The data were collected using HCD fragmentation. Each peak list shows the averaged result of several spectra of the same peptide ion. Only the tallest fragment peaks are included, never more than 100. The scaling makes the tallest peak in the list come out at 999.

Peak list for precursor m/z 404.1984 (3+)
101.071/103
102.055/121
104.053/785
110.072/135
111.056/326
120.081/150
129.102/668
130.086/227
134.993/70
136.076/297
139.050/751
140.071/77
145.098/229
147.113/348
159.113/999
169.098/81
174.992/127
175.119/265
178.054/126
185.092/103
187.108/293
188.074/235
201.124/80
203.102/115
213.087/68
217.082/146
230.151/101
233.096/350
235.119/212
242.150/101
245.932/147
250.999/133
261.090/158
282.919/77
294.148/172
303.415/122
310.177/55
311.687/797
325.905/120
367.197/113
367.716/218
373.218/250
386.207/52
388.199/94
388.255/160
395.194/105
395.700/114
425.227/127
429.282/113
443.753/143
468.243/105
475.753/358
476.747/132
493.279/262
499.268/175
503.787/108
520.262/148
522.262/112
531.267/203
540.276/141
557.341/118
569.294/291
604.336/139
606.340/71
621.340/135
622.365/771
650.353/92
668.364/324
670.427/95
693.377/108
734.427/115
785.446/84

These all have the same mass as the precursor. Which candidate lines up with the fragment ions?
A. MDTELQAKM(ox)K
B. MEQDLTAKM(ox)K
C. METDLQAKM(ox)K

Result: C, METDLQAKM(ox)K. Ion matches (b and y): 7 for A, 6 for B and 10 for C.

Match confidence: 99%
Fragment annotation:
y1: 147.113
y2: 294.148
y4: 493.279
y5: 621.340
y6: 734.427
y6++: 367.716
y7++: 425.227
y8++: 475.753
y9++: 540.276
b2: 261.090
y1-H2O: 129.102
y1-NH3: 130.086
y2-CH4SO: 230.151
y4-CH4SO: 429.282
y5-CH4SO: 557.341
y6-CH4SO: 670.427
y7-CH4SO: 785.446
y8-CH4SO++: 443.753
y9-H2O++: 531.267
a2: 233.096
imm Q: 101.071
imm E: 102.055
imm M: 104.053